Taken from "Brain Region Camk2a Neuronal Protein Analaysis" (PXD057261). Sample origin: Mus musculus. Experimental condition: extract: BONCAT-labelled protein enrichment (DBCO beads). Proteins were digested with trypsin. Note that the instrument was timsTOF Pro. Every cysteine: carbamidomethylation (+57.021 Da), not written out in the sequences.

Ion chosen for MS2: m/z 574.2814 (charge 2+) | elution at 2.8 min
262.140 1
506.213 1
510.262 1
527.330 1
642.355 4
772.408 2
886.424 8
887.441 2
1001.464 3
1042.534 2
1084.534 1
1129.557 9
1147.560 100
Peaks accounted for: y2 = 262.14, y4 = 506.21, b4 = 527.33, b5 = 642.36, b7 = 886.42, b8 = 1001.46, precursor = 1147.56
Proposed peptide: RIKEDEDDK
Probability correct: 0.90
Molecular formula: C46H78N14O20
Precursor mass error: -3.0 ppm
Backbone bonds with an ion: 4 of 8
Organism: Mus musculus
Order taken from the database: R1-E4, E6-D7